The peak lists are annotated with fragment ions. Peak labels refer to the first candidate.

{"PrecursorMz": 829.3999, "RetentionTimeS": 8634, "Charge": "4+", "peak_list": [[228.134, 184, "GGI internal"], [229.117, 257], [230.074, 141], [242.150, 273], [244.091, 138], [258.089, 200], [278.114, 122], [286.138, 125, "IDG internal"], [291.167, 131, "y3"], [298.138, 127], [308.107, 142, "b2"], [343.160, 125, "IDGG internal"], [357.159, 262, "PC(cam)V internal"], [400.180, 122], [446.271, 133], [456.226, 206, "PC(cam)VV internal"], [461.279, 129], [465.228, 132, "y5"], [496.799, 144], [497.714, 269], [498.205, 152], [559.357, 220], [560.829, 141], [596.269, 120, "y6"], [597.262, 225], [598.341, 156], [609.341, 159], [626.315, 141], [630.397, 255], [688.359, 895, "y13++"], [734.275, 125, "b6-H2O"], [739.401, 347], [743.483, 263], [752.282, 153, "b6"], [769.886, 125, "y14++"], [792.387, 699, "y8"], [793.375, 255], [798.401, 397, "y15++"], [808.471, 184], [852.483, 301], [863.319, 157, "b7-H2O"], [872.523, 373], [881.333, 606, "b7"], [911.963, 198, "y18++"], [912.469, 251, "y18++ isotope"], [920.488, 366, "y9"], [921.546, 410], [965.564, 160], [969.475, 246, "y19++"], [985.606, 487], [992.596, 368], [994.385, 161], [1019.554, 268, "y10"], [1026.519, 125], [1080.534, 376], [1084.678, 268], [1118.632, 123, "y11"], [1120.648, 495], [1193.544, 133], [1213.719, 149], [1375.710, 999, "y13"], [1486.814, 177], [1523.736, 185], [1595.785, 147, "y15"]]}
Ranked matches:
1. FC(cam)DSLEELQAAIDGGIGYPC(cam)VVKPVMSSSGK [99%]
Molecular formula: C143H228N36O48S3 | Theoretical neutral mass: 3313.5669 Da | Error: +1.1 ppm | Explained intensity: 45% | Cleavages seen: 15 of 30 | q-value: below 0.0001 | Precursor neutral mass: 3313.570 Da | Order not fixed by the main ion series: F1-C2, D3-E6, L8-I12, G14-I16, P19-C20, P24-V25, S29-K31
Probably mixed in: AQELRPLLAQIYNESGKAEDLDSLSDAEVLELAGNLKK (5+), giving 559.357 [y5]; 808.471 [b7]; 872.523 [y8]; 921.546 [b8]; 985.606 [y9]; 1084.678 [y10]; 1120.648 [b10]; 1213.719 [y11]; 1486.814 [y14]

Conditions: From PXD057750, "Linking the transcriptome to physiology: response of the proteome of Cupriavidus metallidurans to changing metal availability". This one is from Cupriavidus metallidurans CH34. Experimental condition: medium: Tris-buffered mineral salt medium with sodium gluconate. Proteolytic enzyme: trypsin. MS2 spectra: HCD, acquired on Orbitrap Exploris 480.